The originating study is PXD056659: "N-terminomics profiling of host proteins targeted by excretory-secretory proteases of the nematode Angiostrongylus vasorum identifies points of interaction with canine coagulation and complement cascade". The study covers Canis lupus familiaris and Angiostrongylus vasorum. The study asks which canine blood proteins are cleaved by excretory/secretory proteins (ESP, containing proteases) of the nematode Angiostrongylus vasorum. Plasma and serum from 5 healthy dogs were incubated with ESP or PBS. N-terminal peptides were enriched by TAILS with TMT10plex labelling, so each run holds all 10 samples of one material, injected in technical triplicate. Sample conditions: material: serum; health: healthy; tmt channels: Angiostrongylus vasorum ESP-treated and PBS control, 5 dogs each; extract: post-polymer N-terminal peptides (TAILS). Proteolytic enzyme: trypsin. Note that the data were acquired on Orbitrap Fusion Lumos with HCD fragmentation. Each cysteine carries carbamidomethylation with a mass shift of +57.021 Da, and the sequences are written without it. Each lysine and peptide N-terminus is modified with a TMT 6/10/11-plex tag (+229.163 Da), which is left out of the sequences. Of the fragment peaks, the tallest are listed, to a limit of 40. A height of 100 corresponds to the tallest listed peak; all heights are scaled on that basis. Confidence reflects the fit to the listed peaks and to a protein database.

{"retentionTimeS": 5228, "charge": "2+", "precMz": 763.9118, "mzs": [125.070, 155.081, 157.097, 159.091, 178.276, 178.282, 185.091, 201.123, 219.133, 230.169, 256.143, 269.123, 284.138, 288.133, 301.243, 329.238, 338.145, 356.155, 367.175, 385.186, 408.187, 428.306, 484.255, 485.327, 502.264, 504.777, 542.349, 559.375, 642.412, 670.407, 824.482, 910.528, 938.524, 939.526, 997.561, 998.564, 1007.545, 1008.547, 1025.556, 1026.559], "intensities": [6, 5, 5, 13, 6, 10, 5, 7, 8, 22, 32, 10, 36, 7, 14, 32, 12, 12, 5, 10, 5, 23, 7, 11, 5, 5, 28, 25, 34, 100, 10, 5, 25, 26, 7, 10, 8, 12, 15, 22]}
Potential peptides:
#1 VVGGQPGNSPWTV - 99%
Theoretical neutral mass: 1525.8092 Da
Precursor mass error: -0.1 ppm
Intensity explained: 82%
Bond coverage: 9 of 12
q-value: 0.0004
From protein: Hepatocyte growth factor-like protein (MST1, A0A8C0T252)
Peptide ends: one end was not made by the enzyme
Order not fixed by the main ion series: P6-G7, P10-W11, T12-V13
Annotated peaks: 155.081 = int(PG), 157.097 = int(VG), 159.091 = imm(W), 185.091 = int(SP), 201.123 = y2-H2O, 219.133 = y2, 230.169 = whole tag, 256.143 = int(PW-CO), 269.123 = int(PGN), 284.138 = int(PW), 288.133 = int(WT), 301.243 = a1, 329.238 = b1, 356.155 = int(PGNS), 367.175 = int(PWT-H2O), 385.186 = int(PWT), 428.306 = b2, 484.255 = y4-H2O, 485.327 = b3, 502.264 = y4, 542.349 = b4, 642.412 = a5, 670.407 = b5, 824.482 = b7, 910.528 = a8, 938.524 = b8, 939.526 = b8 isotope, 997.561 = a9, 1007.545 = b9-H2O, 1025.556 = b9